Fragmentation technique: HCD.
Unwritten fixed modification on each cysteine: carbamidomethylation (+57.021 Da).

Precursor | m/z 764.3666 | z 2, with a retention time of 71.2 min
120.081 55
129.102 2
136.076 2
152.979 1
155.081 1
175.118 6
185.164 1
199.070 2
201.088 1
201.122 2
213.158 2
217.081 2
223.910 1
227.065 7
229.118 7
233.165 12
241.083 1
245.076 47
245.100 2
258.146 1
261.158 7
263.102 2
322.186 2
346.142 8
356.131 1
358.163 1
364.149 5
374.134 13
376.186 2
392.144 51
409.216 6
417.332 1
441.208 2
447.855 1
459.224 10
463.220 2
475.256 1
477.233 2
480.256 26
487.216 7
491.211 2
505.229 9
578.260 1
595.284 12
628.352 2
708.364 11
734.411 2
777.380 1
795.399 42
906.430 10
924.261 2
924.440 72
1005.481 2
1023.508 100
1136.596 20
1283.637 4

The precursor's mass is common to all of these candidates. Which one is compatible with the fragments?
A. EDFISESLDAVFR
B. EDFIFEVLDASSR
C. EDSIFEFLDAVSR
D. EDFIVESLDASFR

D - EDFIVESLDASFR. b and y ions that find a matching peak: 8 for A, 7 for B, 3 for C and 13 for D.

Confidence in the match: 99%
Annotation: 175.12 = y1; 322.19 = y2; 409.22 = y3; 480.26 = y4; 595.28 = y5; 708.36 = y6; 795.40 = y7; 924.44 = y8; 1023.51 = y9; 1136.60 = y10; 245.08 = b2; 392.14 = b3; 505.23 = b4; 578.26 = y5-17; 777.38 = y7-18; 906.43 = y8-18; 227.07 = b2-18; 374.13 = b3-18; 487.22 = b4-18; 217.08 = a2; 364.15 = a3; 477.23 = a4; 185.16 = int. IV-28; 201.12 = int. SL; 213.16 = int. IV; 229.12 = int. VE; 233.17 = int. FI-28; 261.16 = int. FI; 263.10 = int. DF; 376.19 = int. DFI; 475.26 = int. DFIV; 120.08 = Imm-F